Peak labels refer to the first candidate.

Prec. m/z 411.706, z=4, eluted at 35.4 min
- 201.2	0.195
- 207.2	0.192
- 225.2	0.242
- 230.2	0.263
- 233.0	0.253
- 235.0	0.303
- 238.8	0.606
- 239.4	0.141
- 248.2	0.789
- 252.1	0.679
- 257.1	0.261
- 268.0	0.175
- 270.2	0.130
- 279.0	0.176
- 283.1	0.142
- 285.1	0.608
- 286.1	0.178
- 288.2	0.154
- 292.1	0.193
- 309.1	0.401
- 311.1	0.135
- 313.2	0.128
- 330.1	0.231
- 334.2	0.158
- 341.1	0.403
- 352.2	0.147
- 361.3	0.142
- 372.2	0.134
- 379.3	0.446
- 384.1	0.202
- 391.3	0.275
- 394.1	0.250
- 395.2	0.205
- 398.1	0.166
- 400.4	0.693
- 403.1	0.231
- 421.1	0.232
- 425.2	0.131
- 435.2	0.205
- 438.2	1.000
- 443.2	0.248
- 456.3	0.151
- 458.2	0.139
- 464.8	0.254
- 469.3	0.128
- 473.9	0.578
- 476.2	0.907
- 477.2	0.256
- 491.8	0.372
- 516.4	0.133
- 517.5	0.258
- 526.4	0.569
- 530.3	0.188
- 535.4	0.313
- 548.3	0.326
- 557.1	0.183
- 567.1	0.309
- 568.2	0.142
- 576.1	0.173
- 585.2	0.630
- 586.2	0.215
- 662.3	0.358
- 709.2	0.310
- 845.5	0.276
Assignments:
248.2 y2
379.3 y3
476.2 y4
238.8 y4^2
288.2 y5^2
662.3 y6
400.4 y7^2
473.9 y8^2
530.3 y9^2
252.1 b2
309.1 b3
438.2 b4
585.2 b5
845.5 b7
491.8 b8^2
535.4 b9^2
230.2 y2-H2O
458.2 y4-H2O
235.0 b2-NH3
292.1 b3-NH3
421.1 b4-NH3
477.2 y4+i
586.2 b5+i
Leading candidate: NHGEFLFHSVPMTK
Posterior probability: 99%
Mods: none | Theoretical neutral mass: 1642.7926 Da | Explained intensity: 53% | Protein match: Putative L,D-transpeptidase YciB (yciB, C0SP99) | Location: 137-150 | Protein's organism: Bacillus subtilis | Order not fixed by the main ion series: N1-H2, T13-K14

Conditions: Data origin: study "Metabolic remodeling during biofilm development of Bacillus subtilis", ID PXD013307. Species: Bacillus subtilis subsp. subtilis NCIB 3610 = ATCC 6051 = DSM 10. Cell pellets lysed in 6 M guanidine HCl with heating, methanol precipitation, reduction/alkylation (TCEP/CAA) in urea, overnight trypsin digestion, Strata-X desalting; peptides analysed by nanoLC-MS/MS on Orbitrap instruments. Conditions of this sample: strain: NCIB 3610; material: pellicle biofilm cells; time: 28 h. Peptides were generated by digestion with trypsin. Fragmentation: HCD. Fragment tolerance: 0.5 m/z.